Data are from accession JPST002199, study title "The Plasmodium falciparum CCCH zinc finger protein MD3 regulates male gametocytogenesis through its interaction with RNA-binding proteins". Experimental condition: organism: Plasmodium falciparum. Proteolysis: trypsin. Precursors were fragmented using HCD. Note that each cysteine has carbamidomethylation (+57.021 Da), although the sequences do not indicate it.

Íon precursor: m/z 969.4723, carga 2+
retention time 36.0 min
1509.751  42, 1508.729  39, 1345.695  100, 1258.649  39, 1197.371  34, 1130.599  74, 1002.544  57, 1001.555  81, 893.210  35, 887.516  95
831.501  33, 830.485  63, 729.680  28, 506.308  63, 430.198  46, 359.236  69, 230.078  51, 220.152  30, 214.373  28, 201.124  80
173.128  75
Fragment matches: 359.236 = y3, 506.308 = y4, 830.485 = y7, 887.516 = y8, 1001.555 = y9, 1130.599 = y10, 1258.649 = y11, 1345.695 = y12, 1508.729 = y13, 201.124 = b2, 430.198 = b4, 173.128 = a2, 230.078 = int. ND
Ranked matches:
1. TVNDYSQENGPNIFALR (confidence 99%)
PTMs: none | Molecular formula: C84H128N24O29 | Monoisotopic mass: 1936.9279 Da | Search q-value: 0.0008 | Peptide ends: one end was not made by the enzyme | Stretches of unproven order: T1-V2, N3-D4, P11-I13, A15-R17